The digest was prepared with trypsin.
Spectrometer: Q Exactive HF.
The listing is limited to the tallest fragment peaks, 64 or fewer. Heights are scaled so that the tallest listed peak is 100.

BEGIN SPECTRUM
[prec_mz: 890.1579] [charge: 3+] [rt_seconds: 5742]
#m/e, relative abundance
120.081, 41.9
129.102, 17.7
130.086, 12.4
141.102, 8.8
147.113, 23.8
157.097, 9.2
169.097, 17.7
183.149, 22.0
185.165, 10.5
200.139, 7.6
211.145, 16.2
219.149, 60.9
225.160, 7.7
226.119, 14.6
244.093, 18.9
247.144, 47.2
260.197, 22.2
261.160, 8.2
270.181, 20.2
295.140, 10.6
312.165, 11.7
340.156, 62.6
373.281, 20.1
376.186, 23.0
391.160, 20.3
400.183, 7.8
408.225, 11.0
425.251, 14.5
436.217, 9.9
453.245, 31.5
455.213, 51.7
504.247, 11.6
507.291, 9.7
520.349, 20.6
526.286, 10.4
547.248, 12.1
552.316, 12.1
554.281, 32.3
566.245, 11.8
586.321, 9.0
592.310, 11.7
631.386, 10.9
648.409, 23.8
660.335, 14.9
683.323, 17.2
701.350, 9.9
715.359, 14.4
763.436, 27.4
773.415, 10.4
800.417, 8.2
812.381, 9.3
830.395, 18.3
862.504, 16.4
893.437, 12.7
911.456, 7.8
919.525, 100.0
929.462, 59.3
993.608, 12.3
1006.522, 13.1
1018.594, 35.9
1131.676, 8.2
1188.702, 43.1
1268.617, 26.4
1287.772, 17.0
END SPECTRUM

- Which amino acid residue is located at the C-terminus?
  Lysine, written K.

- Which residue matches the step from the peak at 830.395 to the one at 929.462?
  A residue mass of 99.068, that of valine (V), matches the observed gap of 99.067.

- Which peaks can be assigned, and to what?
  919.525,y8
219.149,a2
929.462,b8
455.213,int. PIED
247.144,b2
1188.702,y11
120.081,F immonium
1018.594,y9
554.281,int. PIEDV
453.245,int. PAGNI
763.436,y6
1268.617,b12
648.409,y5
147.113,y1
376.186,b3
260.197,y2
183.149,int. PI-CO
520.349,y4
391.160,int. DQF
270.181,int. IVG
373.281,y3
244.093,int. DQ
830.395,b7
129.102,y1-H2O
169.097,int. PA
1287.772,y12
862.504,y7
211.145,int. PI
226.119,int. PAG
130.086,y1-NH3
552.316,int. PAGNIV
504.247,int. DQFL
631.386,y5-NH3
812.381,b7-H2O
157.097,int. VG
586.321,b5
141.102,int. PA-CO
1131.676,y10
261.160,int. FL
400.183,int. GVDQ
911.456,b8-H2O

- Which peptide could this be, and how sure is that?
  FVEPIEDVPAGNIVGLVGVDQFLLK (0.99)

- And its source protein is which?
  Elongation factor 2 (COT3, A0A8H4IDG8), residues 437 to 461.

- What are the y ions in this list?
  y1, y2, y3, y4, y5, y6, y7, y8, y9, y10, y11 and y12.